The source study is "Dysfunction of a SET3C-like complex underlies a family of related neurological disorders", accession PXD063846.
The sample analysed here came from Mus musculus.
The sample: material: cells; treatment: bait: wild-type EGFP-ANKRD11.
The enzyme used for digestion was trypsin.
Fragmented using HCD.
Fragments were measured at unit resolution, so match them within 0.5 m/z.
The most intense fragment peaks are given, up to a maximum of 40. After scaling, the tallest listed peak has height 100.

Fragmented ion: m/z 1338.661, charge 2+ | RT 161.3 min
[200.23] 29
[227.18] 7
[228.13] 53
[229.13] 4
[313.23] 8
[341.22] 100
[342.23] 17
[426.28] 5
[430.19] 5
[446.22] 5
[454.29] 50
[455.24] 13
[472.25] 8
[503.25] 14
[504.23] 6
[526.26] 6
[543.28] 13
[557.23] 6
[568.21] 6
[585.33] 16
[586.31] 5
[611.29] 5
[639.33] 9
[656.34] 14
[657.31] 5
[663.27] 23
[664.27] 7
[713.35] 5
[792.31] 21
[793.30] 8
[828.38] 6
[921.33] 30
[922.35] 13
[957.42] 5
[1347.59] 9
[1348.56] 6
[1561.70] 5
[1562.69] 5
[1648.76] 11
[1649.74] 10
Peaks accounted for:
  341.22 b3
  228.13 b2
  454.29 b4
  921.33 y8
  200.23 a2
  663.27 y6
  792.31 y7
  585.33 b5
  656.34 b6
  503.25 y5
  922.35 y8 isotope
  455.24 b4 isotope
  1648.76 y15
  1649.74 y15 isotope
  639.33 b6-NH3
  1347.59 y12
  313.23 a3
  793.30 y7 isotope
  664.27 y6 isotope
  568.21 b5-NH3
  828.38 b8
  1348.56 y12 isotope
  557.23 a5
  446.22 y4
  586.31 b5 isotope
  426.28 a4
  1561.70 y14
  713.35 b7
  657.31 b6 isotope
  1562.69 y14 isotope
  957.42 b9
Best candidate: NILIMAGDEASTIAEIIEEC[Carbamidomethyl]GGLEK - secure
Formula: C113H190N28O42S2 | Monoisotopic mass: 2675.3034 Da | Observed mass: 2675.307 Da | Order not fixed by the main ion series: N1-I2, T12-I13, A14-I17, G22-K25